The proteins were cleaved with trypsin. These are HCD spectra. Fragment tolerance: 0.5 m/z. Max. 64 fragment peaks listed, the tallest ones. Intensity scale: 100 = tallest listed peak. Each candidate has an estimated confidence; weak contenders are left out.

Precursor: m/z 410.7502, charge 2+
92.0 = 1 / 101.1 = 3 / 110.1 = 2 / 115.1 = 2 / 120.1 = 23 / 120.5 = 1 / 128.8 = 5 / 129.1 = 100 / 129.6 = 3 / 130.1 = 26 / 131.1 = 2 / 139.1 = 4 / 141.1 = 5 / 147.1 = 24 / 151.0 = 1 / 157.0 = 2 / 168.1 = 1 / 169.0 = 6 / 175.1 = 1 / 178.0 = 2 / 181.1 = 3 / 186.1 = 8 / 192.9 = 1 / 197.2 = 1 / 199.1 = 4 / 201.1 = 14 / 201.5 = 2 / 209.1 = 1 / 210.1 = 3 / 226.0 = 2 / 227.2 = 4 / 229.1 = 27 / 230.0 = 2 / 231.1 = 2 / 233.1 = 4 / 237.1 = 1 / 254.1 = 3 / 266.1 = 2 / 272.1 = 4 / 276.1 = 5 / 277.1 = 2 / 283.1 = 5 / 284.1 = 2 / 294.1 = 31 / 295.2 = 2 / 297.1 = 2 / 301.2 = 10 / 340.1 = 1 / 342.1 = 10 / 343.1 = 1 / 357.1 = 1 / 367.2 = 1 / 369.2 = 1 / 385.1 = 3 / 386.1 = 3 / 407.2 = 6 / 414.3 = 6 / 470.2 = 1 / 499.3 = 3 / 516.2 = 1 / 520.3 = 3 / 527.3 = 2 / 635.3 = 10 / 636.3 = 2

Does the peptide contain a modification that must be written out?
Nope.

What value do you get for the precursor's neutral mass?
(m/z − 1.00728) × 2 = 819.486 Da.

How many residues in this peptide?
The peptide is 7 residues long.

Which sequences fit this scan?
GKDLLFK
Chance of being right: 0.99
Alternatives: none close

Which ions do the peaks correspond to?
147.1 is y1 +K, 294.1 is y2 +F, 407.2 is y3 +L, 520.3 is y4 +L, 635.3 is y5 +D, 186.1 is b2 +GK, 301.2 is b3 +D, 414.3 is b4 +L, 129.1 is y1-H2O, 276.1 is y2-H2O, 169.0 is b2-NH3, 283.1 is b3-H2O, 499.3 is a5, 120.1 is immonium F, 636.3 is y5 isotope

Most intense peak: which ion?
The peak at m/z 129.1 is assigned to y1-H2O, which represents the last residue (K), charge 1+ after loss of water.

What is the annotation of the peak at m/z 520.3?
At m/z 520.3 the ion is y4, which denotes the last 4 residues (LLFK), charge 1+.

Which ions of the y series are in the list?
y1, y2, y3, y4 and y5.